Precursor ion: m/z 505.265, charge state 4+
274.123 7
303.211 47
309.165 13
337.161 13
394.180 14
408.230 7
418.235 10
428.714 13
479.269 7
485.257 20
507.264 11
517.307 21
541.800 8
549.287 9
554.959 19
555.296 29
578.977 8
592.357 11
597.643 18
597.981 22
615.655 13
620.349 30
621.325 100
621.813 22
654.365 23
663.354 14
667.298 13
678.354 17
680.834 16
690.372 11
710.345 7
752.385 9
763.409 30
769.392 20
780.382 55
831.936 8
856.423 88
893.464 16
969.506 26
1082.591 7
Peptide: GVAGAHGLLC[Carbamidomethyl]LLSDHVDKR
Posterior probability: 0.99
Formula: C86H144N28O26S | Monoisotopic mass: 2017.0527 Da | Explained intensity: 70% | Backbone bonds with an ion: 14 of 18 | Species: Homo sapiens | Measured neutral mass: 2017.031 Da | Stretches of unproven order: G1-V2, G4-A5, G7-L8, K18-R19
Peak assignments: 274.123 int. LC[Carbamidomethyl], 303.211 y2, 337.161 int. AGAH, 418.235 y3, 428.714 y7^2+, 485.257 y8^2+, 517.307 y4, 541.800 y9^2+, 554.959 y14^3+, 555.296 y14^3+ isotope, 597.643 y16^3+, 597.981 y16^3+ isotope, 621.325 y17^3+, 621.813 y10^2+, 654.365 y5, 663.354 b8, 678.354 y11^2+, 763.409 y13^2+, 769.392 y6, 831.936 y14^2+, 856.423 y7, 969.506 y8, 1082.591 y9

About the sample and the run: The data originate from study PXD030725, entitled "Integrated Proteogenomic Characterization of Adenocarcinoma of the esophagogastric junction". The sample was prepared from Homo sapiens. Tissue ground under liquid nitrogen, lysed, TCA precipitated, trypsin digested; phosphopeptides enriched by IMAC; nanoElute reversed-phase gradient, timsTOF Pro in PASEF mode. Conditions of this sample: material: esophagogastric junction tissue. Proteolysis: trypsin.